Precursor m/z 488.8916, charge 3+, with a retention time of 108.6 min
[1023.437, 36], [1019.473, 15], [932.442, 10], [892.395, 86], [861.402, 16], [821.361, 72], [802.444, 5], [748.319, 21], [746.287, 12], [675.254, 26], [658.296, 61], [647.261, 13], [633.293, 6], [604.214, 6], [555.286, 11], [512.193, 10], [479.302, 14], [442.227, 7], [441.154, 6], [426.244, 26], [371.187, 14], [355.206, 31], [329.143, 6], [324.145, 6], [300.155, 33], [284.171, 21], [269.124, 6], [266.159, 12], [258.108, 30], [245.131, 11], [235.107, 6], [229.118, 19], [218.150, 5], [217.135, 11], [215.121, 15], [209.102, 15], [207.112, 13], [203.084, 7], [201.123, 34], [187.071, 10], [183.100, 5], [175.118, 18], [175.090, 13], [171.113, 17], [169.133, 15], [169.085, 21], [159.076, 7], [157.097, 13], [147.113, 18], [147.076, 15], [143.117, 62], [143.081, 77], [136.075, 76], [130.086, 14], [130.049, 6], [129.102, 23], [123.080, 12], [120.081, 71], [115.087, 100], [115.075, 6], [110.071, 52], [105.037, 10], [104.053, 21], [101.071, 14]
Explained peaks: y1 +K at 147.113, y2 +A at 218.150, y3 +H at 355.206, y4 +A at 426.244, y5 +E at 555.286, y6 +C at 658.296, y7 +Y at 821.361, y8 +A at 892.395, y9 +M at 1023.437, b2 +AA at 143.081, b4 +AD at 329.143, b5 +L at 442.227, y1-H2O at 129.102, y1-NH3 at 130.086, y2-NH3 at 201.123, a2 at 115.087, internal-AD-CO at 159.076, internal-MA-CO at 175.090, internal-AD at 187.071, internal-MA at 203.084, internal-AY-CO at 207.112, internal-AH at 209.102, internal-LM-CO at 217.135, internal-DL at 229.118, internal-AY at 235.107, internal-LM at 245.131, internal-AAD at 258.108, internal-ADL at 300.155, internal-CEAH at 441.154, imm M at 104.053, imm H at 110.071, imm Y at 136.075
Assignment: AAADLMAYCEAHAK, 99%
Modified residues: none
Molecular formula: C62H97N17O20S2
Calculated monoisotopic mass: 1463.6537 Da
Precursor mass error: -0.5 ppm
Explained intensity: 65%
Backbone bonds with an ion: 11 of 13
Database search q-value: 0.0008
Neutral mass: 1463.653 Da
Order taken from the database: A3-D4

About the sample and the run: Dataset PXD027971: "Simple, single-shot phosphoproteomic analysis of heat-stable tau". The study covers Macaca mulatta and Rattus norvegicus. Sample details: material: dorsolateral prefrontal cortex; time: 7 years of age; age group: young; extract: heat-stable fraction, total lysate (unenriched). Proteins were digested with trypsin. Measurements were performed with Q Exactive as the instrument.